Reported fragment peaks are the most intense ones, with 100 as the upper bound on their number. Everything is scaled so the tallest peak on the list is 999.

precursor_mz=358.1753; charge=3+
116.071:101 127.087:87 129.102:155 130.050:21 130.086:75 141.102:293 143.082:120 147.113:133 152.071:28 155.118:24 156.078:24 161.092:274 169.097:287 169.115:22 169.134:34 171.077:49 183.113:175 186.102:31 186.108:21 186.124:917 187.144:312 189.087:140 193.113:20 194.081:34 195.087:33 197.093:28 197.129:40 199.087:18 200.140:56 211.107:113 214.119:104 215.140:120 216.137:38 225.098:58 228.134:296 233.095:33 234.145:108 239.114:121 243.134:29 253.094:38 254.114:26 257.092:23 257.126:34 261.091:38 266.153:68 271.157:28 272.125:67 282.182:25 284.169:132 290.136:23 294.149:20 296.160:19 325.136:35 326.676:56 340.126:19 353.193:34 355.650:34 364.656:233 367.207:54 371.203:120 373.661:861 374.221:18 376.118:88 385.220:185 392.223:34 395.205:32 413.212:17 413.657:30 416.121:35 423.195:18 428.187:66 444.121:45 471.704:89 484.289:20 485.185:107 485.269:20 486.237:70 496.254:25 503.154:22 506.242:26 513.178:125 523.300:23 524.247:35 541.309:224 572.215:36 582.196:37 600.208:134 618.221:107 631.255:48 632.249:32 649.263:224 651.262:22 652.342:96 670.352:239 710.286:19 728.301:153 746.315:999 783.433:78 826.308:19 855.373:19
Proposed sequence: LNVPM(+31.99)DHSK
Estimated confidence: 90%
Mods: dioxidation on M5 | Elemental formula: C44H73N13O16S | Calculated mass: 1071.5019 Da | Mass error: +2.0 ppm | Protein match: SAHS8 (RvY_02430-1, A0A1D1UJQ1) | Protein's organism: Ramazzottius varieornatus | Order not shown by the fragments: L1-N2, M5-D6
Identified fragments:
mz,ion
129.102,y1-H2O
130.086,y1-NH3
147.113,y1
186.108,y3²⁺
200.140,a2
211.107,b2-NH3
216.137,y2-H2O
228.134,b2
234.145,y2
325.136,y5²⁺
340.126,internal DHS
353.193,y3-H2O
364.656,y6-H2O²⁺
371.203,y3
373.661,y6²⁺
376.118,internal PM(+31.99)D
416.121,internal M(+31.99)DH
423.195,y7²⁺
471.704,y8-NH3²⁺
503.154,internal M(+31.99)DHS
513.178,internal PM(+31.99)DH
600.208,internal PM(+31.99)DHS
631.255,y5-H2O
649.263,y5
728.301,y6-H2O
746.315,y6

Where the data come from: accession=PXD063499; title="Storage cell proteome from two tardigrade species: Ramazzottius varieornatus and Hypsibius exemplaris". The study's record names Ramazzottius varieornatus and Hypsibius exemplaris. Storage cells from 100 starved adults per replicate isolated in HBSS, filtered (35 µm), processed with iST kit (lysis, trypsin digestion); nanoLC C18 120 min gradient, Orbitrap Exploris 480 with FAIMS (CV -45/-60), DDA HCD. Conditions of this sample: material: storage cells; treatment: starved 48 h. Protein digestion was performed with trypsin. Instrument: Orbitrap Exploris 480, HCD.